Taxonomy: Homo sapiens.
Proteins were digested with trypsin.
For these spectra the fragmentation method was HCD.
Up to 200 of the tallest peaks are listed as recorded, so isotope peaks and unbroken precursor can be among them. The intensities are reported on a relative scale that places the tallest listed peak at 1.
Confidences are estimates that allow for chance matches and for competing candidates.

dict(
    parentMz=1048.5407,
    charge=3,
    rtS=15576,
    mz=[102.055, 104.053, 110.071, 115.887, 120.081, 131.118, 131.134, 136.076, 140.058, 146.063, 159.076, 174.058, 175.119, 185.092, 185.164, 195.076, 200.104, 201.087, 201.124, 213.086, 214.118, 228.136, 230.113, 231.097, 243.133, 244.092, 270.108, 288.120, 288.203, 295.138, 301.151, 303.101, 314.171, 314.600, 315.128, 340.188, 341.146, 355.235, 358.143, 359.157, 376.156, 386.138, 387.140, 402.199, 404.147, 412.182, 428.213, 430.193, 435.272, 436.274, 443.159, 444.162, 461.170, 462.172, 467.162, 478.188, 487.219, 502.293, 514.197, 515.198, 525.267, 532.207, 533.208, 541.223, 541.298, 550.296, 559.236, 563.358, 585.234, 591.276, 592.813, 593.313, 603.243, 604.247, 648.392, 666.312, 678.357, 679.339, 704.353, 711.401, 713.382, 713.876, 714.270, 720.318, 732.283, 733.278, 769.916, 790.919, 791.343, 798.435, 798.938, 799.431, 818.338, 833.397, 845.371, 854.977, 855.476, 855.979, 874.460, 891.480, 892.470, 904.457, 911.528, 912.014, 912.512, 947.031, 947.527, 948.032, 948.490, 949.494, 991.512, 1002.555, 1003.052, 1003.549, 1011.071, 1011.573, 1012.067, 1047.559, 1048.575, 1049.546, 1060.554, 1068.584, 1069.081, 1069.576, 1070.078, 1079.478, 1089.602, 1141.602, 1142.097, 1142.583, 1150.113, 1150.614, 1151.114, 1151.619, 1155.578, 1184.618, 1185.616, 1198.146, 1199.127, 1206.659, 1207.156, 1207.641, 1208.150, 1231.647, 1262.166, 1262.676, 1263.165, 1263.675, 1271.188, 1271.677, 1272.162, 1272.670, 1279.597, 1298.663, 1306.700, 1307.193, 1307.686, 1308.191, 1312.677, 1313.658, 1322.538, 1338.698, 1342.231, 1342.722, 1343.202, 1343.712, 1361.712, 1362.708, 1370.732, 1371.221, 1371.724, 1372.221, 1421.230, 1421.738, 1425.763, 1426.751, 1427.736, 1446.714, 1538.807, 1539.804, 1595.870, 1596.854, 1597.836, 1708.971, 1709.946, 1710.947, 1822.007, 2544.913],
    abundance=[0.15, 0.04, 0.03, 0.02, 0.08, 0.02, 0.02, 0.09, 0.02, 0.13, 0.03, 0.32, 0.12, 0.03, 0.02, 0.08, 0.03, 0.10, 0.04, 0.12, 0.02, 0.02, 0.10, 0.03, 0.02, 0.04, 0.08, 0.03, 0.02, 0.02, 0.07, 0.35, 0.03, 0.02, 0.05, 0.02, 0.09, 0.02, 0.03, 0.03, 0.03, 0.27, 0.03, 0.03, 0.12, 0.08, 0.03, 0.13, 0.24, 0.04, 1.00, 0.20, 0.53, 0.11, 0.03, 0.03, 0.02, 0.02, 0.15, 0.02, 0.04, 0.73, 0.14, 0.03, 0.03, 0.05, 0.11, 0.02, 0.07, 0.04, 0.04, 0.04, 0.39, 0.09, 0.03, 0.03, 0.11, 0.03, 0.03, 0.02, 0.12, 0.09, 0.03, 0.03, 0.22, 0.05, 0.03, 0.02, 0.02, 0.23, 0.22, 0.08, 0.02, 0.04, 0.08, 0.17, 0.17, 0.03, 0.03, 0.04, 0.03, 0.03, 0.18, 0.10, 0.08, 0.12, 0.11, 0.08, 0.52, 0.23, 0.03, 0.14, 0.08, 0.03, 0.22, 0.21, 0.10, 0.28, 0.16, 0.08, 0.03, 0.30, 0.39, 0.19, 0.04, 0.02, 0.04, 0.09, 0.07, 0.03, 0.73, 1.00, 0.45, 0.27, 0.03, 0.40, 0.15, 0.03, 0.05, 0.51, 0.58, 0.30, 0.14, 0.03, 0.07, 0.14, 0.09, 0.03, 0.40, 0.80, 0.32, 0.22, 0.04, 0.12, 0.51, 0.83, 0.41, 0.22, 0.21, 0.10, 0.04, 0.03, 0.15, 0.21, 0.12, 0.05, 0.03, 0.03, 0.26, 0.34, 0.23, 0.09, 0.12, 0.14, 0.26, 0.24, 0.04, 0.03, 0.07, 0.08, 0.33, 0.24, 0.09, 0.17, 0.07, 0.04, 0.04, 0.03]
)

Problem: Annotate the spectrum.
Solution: 175.119 y1, 288.203 y2, 435.272 y3, 550.296 y4, 678.357 y5, 891.480 y7, 948.490 y8, 1184.618 y10, 592.813 y10++, 1312.677 y11, 1425.763 y12, 713.382 y12++, 769.916 y13++, 1595.870 y14, 798.435 y14++, 1708.971 y15, 854.977 y15++, 1822.007 y16, 911.528 y16++, 947.031 y17++, 1011.071 y18++, 1068.584 y19++, 1150.113 y20++, 1206.659 y21++, 1271.188 y22++, 1306.700 y23++, 1342.231 y24++, 1370.732 y25++, 1421.230 y26++, 174.058 b1, 303.101 b2, 404.147 b3, 461.170 b4, 532.207 b5, 603.243 b6, 732.283 b7, 845.371 b8, 1322.538 b12, 1002.555 y18-NH3++, 1141.602 y20-NH3++, 1198.146 y21-NH3++, 1262.166 y22-H2O++, 1262.676 y22-NH3++, 1361.712 y25-H2O++, 386.138 b3-H2O, 443.159 b4-H2O, 514.197 b5-H2O, 585.234 b6-H2O, 714.270 b7-H2O, 146.063 a1, 376.156 a3, 159.076 internal-TG, 200.104 internal-QA, 201.087 internal-AE, 213.086 internal-ET-H2O, 214.118 internal-NV, 228.136 internal-VQ, 230.113 internal-TGA, 231.097 internal-ET, 243.133 internal-EL, 244.092 internal-DQ, 270.108 internal-ETG-H2O, 288.120 internal-ETG, 301.151 internal-TGAA, 314.171 internal-AEL, 315.128 internal-DQA, 355.235 internal-ILQ, 359.157 internal-ETGA, 428.213 internal-DQAL, 102.055 imm(E), 104.053 imm(M), 110.071 imm(H), 120.081 imm(F), 136.076 imm(Y), 387.140 b3-H2O 13C, 436.274 y3 13C, 444.162 b4-H2O 13C, 462.172 b4 13C, 515.198 b5-H2O 13C, 533.208 b5 13C, 593.313 y10++ 13C, 604.247 b6 13C, 798.938 y14++ 13C, 855.476 y15++ 13C, 855.979 y15++ 13C2, 947.527 y17++ 13C, 948.032 y17++ 13C2, 949.494 y8 13C, 1003.052 y18-NH3++ 13C, 1003.549 y18-NH3++ 13C2, 1011.573 y18++ 13C, 1012.067 y18++ 13C2, 1069.081 y19++ 13C, 1069.576 y19++ 13C2, 1070.078 y19++ 13C3, 1142.097 y20-NH3++ 13C, 1150.614 y20++ 13C, 1151.114 y20++ 13C2, 1151.619 y20++ 13C3, 1185.616 y10 13C, 1207.156 y21++ 13C, 1307.193 y23++ 13C, 1307.686 y23++ 13C2, 1308.191 y23++ 13C3, 1342.722 y24++ 13C, 1421.738 y26++ 13C

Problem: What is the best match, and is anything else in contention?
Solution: [+42.0106]-METGAAELYDQALLGILQHVGNVQDFLR (0.90)

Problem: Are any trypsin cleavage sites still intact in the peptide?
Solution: None present.